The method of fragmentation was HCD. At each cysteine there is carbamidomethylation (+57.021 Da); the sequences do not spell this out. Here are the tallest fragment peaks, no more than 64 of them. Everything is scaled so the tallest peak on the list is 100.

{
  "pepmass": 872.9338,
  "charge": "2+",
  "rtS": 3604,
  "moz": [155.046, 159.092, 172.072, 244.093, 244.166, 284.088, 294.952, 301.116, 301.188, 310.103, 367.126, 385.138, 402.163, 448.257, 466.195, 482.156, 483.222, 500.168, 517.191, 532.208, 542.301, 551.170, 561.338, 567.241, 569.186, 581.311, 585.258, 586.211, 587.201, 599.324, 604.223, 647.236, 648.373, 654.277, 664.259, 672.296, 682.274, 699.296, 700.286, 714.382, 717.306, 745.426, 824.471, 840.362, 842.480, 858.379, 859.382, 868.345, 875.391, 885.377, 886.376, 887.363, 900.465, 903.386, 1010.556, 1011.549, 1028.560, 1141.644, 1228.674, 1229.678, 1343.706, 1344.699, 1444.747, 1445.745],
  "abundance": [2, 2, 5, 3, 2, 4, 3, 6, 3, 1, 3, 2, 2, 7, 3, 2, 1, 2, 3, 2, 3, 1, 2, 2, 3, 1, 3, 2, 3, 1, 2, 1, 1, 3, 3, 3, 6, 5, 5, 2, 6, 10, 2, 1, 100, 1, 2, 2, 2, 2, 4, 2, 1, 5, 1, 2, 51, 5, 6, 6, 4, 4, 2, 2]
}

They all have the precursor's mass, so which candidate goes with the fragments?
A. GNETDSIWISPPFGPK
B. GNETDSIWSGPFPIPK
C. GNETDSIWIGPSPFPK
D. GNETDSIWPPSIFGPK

(D)
Matching b and y ions: 16 for A, 14 for B, 14 for C and 19 for D.

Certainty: secure, 99%
Peaks accounted for:
842.48 → y8
1028.56 → y9
745.43 → y7
448.26 → y4
1229.68 → y11 M+1
717.31 → b7
301.12 → b3
1228.67 → y11
1141.64 → y10
699.30 → b7-18
903.39 → b8
172.07 → b2
700.29 → b7-17
284.09 → b3-17
1344.70 → y12 M+1
1343.71 → y12
587.20 → b6-17
301.19 → y3
517.19 → b5
542.30 → PPSIF internal
244.09 → NE internal
586.21 → b6-18
885.38 → b8-18
604.22 → b6
824.47 → y8-18
155.05 → b2-17
159.09 → immonium W
500.17 → b5-17
402.16 → b4
1445.75 → y13 M+1
875.39 → a8
385.14 → b4-17
561.34 → y5
244.17 → y2
1444.75 → y13
648.37 → y6
599.32 → PPSIFG internal
1010.56 → y9-18